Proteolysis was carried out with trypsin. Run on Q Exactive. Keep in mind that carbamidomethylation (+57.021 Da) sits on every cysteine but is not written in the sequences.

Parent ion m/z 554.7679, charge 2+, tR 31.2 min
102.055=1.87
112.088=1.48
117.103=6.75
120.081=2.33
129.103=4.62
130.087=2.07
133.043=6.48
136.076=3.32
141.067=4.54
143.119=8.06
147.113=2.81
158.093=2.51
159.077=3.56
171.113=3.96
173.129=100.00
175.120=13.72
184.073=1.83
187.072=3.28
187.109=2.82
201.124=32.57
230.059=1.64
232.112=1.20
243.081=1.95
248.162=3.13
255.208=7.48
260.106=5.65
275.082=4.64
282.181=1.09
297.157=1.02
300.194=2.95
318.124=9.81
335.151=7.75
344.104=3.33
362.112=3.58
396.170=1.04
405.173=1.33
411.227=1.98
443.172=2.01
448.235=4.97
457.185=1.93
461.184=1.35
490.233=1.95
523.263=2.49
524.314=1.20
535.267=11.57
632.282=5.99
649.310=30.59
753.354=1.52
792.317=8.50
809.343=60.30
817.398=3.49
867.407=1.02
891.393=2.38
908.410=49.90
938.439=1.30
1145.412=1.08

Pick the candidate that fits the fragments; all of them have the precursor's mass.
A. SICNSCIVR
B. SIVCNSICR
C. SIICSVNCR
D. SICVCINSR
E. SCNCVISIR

Option B. Matching the b and y ions to the spectrum gives 3 for A, 10 for B, 4 for C, 4 for D and 2 for E.

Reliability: 99%
What each peak is: 173.129 (a2); 809.343 (y6); 908.410 (y7); 201.124 (b2); 649.310 (y5); 175.120 (y1); 535.267 (y4); 318.124 (y2-NH3); 792.317 (y6-NH3); 335.151 (y2); 133.043 (imm(C(cam))); 632.282 (y5-NH3); 260.106 (int. VC); 448.235 (y3); 275.082 (int. CN); 362.112 (int. CNS); 344.104 (int. CNS-H2O); 300.194 (b3); 158.093 (y1-NH3); 112.088 (imm(R-NH3)); 461.184 (int. VCNS); 405.173 (y6++); 232.112 (int. VC-CO); 282.181 (b3-H2O); 396.170 (y6-H2O++)